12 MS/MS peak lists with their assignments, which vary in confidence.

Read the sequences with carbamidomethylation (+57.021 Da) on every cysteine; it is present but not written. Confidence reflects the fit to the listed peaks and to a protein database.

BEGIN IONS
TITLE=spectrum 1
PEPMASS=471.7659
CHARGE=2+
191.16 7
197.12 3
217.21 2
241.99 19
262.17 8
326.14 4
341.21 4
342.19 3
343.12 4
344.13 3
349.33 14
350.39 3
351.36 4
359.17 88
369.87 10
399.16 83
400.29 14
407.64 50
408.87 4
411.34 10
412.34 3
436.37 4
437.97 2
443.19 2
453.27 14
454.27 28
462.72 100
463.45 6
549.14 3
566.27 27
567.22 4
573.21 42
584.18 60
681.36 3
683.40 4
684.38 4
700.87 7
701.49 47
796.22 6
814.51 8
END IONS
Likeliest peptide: GAIQTLPDK [fairly confident]
Order not fixed by the main ion series: G1-A2, T5-L6, D8-K9
Peak identities:
- y(2), 262.17
- y(3), 359.17
- y(5), 573.21
- y(6), 701.49
- y(7), 814.51
- y(7)^2, 407.64
- b(3), 241.99
- b(4), 369.87
- b(6), 584.18
- b(7), 681.36
- y(6)-18, 683.40
- b(5)-18, 453.27
- b(6)-18, 566.27
- b(5)-17 or y(4)-18, 454.27
- p-18^2, 462.72

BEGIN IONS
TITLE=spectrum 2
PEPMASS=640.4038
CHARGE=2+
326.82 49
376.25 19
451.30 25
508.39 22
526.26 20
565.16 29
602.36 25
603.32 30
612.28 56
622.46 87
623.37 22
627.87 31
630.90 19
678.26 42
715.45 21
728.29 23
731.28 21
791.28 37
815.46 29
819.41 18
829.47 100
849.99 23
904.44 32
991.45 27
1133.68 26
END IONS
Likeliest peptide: (-17.03)-QLLINLLLSAAK [fairly confident]
Order not fixed by the main ion series: Q1-I4
Peak identities:
- y(4), 376.25
- y(6), 602.36
- y(7), 715.45
- y(8), 829.47
- b(4), 451.30
- b(5), 565.16
- b(6), 678.26
- b(7), 791.28
- b(8), 904.44
- b(9), 991.45
- b(11), 1133.68

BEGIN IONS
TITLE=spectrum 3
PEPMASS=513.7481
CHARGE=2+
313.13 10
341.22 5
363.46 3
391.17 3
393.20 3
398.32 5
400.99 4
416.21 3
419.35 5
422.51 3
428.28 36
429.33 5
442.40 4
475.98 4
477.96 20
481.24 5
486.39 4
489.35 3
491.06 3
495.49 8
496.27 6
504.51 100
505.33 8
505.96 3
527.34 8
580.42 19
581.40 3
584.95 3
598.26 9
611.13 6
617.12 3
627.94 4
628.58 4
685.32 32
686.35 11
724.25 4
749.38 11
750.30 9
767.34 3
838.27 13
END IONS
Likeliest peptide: unidentified

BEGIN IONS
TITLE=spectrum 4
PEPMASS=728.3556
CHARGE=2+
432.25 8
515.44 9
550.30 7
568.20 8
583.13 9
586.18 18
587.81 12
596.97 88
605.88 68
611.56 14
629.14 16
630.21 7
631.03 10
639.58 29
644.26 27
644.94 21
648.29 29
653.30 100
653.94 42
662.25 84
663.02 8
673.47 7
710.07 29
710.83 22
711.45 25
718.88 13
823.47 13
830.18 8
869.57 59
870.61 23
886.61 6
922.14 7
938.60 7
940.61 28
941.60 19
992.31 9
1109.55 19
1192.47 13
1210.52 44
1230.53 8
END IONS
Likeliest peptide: no reliable match

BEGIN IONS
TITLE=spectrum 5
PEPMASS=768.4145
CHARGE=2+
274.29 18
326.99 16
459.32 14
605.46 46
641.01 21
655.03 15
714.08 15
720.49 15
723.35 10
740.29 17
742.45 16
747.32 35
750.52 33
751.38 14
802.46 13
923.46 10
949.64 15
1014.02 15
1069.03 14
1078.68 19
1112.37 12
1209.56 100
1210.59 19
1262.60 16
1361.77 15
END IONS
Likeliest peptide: AALAPYFELTNAVR [confident]
Order not fixed by the main ion series: A1-L3, E8-T10, N11-A12
Peak identities:
- y(2), 274.29
- y(4), 459.32
- y(7), 802.46
- y(8), 949.64
- y(9), 1112.37
- y(10), 1209.56
- y(10)^2, 605.46
- y(11)^2, 641.01
- b(12), 1262.60
- b(13), 1361.77
- y(10) iso1, 1210.59

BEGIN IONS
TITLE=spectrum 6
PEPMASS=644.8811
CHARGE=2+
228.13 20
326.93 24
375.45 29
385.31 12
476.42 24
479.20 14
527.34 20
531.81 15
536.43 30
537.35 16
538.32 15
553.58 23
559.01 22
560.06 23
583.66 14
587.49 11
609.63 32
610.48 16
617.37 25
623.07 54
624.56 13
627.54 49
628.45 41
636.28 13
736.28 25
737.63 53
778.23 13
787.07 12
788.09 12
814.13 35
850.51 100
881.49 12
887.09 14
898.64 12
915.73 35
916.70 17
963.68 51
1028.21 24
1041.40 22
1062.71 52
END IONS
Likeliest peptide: none found

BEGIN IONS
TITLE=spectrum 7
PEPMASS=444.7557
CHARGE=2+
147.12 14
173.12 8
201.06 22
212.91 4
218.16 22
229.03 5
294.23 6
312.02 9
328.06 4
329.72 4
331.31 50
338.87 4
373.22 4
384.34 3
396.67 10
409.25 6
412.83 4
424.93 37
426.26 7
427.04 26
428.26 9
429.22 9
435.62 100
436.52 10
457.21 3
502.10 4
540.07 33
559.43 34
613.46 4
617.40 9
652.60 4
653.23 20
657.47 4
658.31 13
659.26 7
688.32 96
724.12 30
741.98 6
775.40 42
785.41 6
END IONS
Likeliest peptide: LSADELLK [fairly confident]; else ETVLDLAK [doubtful]
More than one sequence is compatible with the scan.
Order not fixed by the main ion series: D4-E5
Peak identities (top candidate):
- y(1), 147.12
- y(3), 373.22
- y(5), 617.40
- y(6), 688.32
- y(7), 775.40
- b(2), 201.06
- a(2), 173.12
- p-18^2, 435.62

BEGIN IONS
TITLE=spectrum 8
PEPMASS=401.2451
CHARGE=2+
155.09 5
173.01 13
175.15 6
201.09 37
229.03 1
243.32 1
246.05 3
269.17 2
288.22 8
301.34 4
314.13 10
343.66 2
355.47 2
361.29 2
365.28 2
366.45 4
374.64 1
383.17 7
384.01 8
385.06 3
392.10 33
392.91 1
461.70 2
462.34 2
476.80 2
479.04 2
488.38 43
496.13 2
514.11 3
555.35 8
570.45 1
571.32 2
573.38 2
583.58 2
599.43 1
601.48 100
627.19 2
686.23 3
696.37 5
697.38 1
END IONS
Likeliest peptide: AELSLLR [leaning]
Peak identities:
- y(1), 175.15
- y(2), 288.22
- y(4), 488.38
- y(5), 601.48
- y(5)^2, 301.34
- b(2), 201.09
- b(3), 314.13
- b(5), 514.11
- b(6), 627.19
- a(2), 173.01
- p-18^2, 392.10

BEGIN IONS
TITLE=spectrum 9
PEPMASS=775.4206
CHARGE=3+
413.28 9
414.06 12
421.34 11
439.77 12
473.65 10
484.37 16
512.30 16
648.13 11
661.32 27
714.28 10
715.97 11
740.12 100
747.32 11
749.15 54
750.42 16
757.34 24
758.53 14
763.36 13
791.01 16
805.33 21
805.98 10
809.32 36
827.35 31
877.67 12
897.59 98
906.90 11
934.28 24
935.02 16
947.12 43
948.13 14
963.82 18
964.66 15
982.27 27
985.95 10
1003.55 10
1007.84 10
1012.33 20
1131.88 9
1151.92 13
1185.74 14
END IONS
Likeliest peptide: no peptide assigned

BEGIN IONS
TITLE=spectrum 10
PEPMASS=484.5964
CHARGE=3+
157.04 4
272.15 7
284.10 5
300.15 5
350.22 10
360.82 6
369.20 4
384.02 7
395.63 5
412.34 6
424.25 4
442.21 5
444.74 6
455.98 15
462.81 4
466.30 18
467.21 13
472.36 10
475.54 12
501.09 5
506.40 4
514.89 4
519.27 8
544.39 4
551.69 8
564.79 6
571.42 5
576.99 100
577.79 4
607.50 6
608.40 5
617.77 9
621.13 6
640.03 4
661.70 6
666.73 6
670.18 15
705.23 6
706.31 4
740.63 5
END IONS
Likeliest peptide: no confident match

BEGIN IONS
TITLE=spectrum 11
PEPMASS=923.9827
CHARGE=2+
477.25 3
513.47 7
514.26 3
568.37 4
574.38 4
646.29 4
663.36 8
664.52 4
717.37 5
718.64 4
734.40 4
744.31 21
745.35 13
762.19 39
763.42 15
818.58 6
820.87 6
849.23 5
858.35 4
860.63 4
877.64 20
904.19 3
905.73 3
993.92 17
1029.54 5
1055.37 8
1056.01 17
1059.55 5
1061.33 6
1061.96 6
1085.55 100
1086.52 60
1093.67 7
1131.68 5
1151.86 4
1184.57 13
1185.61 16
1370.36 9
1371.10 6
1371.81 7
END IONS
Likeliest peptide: FTEVWVPAVTNVDELK [fairly confident]
Order not fixed by the main ion series: F1-V4, P7-V9, N11-K16
Peak identities:
- y(6), 717.37
- y(7), 818.58
- y(10), 1085.55
- y(11), 1184.57
- b(4), 477.25
- b(5), 663.36
- b(6), 762.19
- b(9), 1029.54
- b(6)-18, 744.31
- a(6), 734.40
- b(5) iso1, 664.52
- b(6)-18 iso1, 745.35
- y(10) iso1, 1086.52

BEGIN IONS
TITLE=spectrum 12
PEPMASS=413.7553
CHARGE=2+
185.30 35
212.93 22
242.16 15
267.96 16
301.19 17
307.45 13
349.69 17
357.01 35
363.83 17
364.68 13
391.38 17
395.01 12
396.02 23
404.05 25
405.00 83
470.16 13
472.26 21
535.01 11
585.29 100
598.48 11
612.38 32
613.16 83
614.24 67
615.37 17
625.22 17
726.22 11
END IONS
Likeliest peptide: AGIIDPLK [fairly confident]
Order not fixed by the main ion series: A1-G2, P6-K8
Peak identities:
- y(3), 357.01
- y(4), 472.26
- y(5), 585.29
- y(6)^2, 349.69
- b(5), 470.16
- b(3) or y(2)-18, 242.16
- p-18^2, 405.00

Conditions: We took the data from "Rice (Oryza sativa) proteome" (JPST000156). Species sampled: Oryza sativa. Protein cleavage by trypsin. Acquisition instrument: LTQ Orbitrap. MS2 resolution: low (0.5 m/z tolerance).